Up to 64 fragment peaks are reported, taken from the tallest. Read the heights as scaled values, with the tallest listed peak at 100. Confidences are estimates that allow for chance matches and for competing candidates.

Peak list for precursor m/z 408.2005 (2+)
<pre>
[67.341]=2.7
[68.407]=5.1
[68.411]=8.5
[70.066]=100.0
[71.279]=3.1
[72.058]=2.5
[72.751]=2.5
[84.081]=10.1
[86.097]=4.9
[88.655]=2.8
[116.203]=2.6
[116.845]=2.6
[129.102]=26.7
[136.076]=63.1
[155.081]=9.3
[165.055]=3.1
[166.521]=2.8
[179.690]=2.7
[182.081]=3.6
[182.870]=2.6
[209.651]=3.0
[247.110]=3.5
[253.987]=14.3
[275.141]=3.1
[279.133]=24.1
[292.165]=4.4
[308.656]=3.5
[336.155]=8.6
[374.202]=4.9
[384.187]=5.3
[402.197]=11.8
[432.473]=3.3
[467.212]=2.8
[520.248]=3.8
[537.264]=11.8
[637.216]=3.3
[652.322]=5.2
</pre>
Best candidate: YKTSGPY (0.99)
Bond coverage: 4 of 6
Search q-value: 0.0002
Neutral mass: 814.386 Da
Stretches of unproven order: Y1-K2, T3-S4
Ion assignments:
70.066: immonium P
136.076: immonium Y
279.133: y2
537.264: b5
84.081: immonium K-17
155.081: int(GP)
336.155: y3
374.202: int(KTSG)
292.165: b2
182.081: y1
308.656: b6-18^2
275.141: b2-17

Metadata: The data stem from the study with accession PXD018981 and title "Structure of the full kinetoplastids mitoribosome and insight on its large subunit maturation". Organisms in this study: Leishmania tarentolae and Trypanosoma cruzi cruzi. Proteins precipitated in cold ammonium acetate/methanol, digested with trypsin, analysed by nanoLC-MS/MS on a Q Exactive Plus with EASY-nanoLC 1000, label-free. Proteins were subjected to digestion with trypsin.